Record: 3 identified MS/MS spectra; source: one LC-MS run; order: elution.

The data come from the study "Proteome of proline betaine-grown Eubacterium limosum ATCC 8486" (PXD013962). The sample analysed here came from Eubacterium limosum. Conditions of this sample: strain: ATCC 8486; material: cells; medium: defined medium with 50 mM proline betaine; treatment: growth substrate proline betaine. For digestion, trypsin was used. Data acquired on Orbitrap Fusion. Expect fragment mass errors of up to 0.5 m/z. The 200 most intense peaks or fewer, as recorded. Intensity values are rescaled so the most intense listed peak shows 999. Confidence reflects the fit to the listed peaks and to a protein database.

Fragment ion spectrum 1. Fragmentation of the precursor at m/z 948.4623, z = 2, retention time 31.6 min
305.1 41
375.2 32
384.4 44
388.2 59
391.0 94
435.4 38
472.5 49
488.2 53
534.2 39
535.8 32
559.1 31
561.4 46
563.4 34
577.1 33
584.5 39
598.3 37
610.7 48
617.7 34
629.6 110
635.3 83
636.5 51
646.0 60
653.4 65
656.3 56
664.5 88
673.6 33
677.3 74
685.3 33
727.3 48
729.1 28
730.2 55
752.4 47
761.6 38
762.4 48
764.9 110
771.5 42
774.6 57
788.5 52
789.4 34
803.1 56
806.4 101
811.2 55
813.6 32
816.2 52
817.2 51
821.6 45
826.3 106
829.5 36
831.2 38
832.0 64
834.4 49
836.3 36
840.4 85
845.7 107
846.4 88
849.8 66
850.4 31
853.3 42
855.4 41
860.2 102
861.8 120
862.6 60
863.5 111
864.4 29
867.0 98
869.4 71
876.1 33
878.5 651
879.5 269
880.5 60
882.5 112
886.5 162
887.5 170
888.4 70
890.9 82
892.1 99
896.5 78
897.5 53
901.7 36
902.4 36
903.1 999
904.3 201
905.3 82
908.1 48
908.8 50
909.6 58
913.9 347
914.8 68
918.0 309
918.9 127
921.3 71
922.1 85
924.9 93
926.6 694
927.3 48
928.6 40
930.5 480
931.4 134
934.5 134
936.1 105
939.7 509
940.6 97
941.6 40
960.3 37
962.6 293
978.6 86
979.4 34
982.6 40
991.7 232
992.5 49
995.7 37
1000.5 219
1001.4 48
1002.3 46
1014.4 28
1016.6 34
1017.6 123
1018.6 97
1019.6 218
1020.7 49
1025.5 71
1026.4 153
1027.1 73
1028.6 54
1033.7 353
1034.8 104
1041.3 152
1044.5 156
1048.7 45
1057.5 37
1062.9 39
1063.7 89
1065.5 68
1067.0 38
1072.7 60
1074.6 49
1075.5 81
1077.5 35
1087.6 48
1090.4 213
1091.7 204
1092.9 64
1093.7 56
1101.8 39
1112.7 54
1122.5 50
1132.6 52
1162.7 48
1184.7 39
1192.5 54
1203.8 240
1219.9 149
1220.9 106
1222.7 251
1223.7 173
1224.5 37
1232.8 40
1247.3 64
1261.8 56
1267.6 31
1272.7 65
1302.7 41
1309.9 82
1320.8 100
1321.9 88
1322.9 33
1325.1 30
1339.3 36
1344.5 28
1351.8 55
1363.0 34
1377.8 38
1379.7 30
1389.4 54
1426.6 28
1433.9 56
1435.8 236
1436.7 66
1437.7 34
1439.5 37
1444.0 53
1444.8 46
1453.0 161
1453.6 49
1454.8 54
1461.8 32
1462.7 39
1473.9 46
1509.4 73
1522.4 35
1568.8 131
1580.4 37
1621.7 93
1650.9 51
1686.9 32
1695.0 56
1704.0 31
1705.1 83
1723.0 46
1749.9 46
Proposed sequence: IGTGDTEC[Carbamidomethyl]ALGGETVLFR, very strong, 99%
Precursor error: +0.3 ppm
Bonds covered: 12 of 17
Neutral mass: 1894.910 Da
Order taken from the database: T3-D5, T14-V15, L16-R18
Peak identities: 435.4 = y3, 635.3 = y5, 821.6 = y7, 878.5 = y8, 991.7 = y9, 1222.7 = y11, 1351.8 = y12, 1453.0 = y13, 863.5 = y16^2+, 892.1 = y17^2+, 834.4 = b8, 1075.5 = b11, 1132.6 = b12, 1461.8 = b15, 1435.8 = y13-NH3, 887.5 = b9-H2O, 1000.5 = b10-H2O, 1057.5 = b11-H2O, 1704.0 = b17-H2O, 806.4 = a8, 939.7 = parent-H2O^2+, 879.5 = y8 isotope, 888.4 = b9-H2O isotope, 992.5 = y9 isotope, 1001.4 = b10-H2O isotope, 1223.7 = y11 isotope, 1436.7 = y13-NH3 isotope

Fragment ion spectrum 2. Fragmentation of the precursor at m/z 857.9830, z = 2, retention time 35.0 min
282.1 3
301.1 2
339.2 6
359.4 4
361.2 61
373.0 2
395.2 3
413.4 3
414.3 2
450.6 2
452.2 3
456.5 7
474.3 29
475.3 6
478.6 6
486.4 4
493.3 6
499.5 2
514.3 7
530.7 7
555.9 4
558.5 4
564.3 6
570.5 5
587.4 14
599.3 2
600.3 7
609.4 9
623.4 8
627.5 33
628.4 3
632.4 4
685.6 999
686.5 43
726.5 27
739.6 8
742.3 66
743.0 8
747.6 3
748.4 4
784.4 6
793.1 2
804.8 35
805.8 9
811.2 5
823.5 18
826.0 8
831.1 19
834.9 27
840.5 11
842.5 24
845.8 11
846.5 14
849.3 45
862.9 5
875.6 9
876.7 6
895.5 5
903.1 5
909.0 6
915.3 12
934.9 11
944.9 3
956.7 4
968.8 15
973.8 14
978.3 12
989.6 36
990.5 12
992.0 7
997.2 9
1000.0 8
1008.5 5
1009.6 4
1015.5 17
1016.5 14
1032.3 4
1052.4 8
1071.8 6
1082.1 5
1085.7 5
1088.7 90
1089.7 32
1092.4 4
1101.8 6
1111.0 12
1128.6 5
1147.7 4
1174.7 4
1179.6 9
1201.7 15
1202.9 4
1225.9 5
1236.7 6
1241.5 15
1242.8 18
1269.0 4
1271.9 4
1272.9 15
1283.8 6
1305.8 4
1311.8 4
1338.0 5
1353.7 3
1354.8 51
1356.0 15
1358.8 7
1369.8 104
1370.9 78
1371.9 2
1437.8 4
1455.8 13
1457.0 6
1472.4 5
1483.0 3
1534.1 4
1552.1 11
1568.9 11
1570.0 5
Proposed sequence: TMIPAIVNQC[Carbamidomethyl]IITLK, very strong, 99%
Precursor error: -0.4 ppm
Bonds covered: 6 of 14
Neutral mass: 1713.951 Da
Order taken from the database: T1-M2, P4-I6, N8-I11, T13-K15
Peak identities: 361.2 = y3, 474.3 = y4, 989.6 = y8, 1088.7 = y9, 1369.8 = y12, 685.6 = y12^2+, 742.3 = y13^2+, 627.5 = b6, 726.5 = b7, 1354.8 = b12, 475.3 = y4 isotope, 628.4 = b6 isotope, 990.5 = y8 isotope, 1089.7 = y9 isotope, 1356.0 = b12 isotope, 1370.9 = y12 isotope

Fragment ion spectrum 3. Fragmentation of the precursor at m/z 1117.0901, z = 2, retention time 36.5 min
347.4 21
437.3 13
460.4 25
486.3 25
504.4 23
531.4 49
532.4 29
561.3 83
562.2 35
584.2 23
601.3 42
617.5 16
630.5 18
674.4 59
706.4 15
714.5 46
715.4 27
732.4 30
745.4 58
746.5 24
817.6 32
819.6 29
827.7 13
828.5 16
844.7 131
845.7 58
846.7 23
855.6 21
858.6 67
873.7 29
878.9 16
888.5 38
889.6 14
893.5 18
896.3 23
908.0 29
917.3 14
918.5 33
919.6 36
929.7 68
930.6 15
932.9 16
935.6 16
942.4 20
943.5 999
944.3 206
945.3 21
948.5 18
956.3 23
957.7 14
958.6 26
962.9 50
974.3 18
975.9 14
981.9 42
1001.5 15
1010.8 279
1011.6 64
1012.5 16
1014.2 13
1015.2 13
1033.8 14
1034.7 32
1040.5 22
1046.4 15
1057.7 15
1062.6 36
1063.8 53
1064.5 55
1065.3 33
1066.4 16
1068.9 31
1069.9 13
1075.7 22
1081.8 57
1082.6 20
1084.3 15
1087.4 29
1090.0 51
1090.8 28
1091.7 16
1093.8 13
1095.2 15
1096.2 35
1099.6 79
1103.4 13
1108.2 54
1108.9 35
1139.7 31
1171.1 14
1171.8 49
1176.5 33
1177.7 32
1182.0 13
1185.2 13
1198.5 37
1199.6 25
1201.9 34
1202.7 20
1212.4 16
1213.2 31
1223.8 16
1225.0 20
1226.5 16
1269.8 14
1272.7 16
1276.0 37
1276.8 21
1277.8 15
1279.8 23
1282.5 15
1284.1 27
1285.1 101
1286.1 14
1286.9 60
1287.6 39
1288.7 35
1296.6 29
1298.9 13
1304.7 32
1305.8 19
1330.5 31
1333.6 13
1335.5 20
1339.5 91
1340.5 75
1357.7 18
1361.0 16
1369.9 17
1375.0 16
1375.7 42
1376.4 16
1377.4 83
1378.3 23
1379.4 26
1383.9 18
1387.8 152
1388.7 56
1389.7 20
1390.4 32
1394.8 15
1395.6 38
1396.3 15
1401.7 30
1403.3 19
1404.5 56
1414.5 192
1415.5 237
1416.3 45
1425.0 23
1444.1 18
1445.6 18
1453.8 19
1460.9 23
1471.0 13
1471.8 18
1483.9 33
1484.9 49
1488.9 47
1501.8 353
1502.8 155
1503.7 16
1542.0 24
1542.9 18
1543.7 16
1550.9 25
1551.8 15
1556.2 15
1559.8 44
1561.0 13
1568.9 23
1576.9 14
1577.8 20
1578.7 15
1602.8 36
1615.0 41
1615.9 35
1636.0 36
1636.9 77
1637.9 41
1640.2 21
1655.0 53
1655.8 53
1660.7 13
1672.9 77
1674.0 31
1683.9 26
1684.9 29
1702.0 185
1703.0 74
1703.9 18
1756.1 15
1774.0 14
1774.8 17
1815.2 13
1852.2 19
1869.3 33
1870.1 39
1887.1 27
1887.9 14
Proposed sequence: GVDFISINTDNQALALTLAEK, very strong, 99%
Precursor error: +0.8 ppm
Bonds covered: 14 of 20
From protein: Cell division protein FtsZ (ftsZ, A0AAC9QXG7)
Neutral mass: 2232.166 Da
Order taken from the database: G1-I5, A19-K21
Peak identities: 347.4 = y3, 460.4 = y4, 561.3 = y5, 674.4 = y6, 745.4 = y7, 858.6 = y8, 929.7 = y9, 1171.8 = y11, 1286.9 = y12, 1387.8 = y13, 1501.8 = y14, 1615.0 = y15, 1702.0 = y16, 732.4 = b7, 1062.6 = b10, 1176.5 = b11, 1304.7 = b12, 1375.7 = b13, 1488.9 = b14, 1559.8 = b15, 1672.9 = b16, 1887.1 = b18, 1483.9 = y14-H2O, 1484.9 = y14-NH3, 601.3 = b6-H2O, 714.5 = b7-H2O, 1655.0 = b16-H2O, 504.4 = a5, 919.6 = a9, 562.2 = y5 isotope, 715.4 = b7-H2O isotope, 746.5 = y7 isotope, 1305.8 = b12 isotope, 1388.7 = y13 isotope, 1502.8 = y14 isotope, 1561.0 = b15 isotope, 1615.9 = y15 isotope, 1674.0 = b16 isotope, 1703.0 = y16 isotope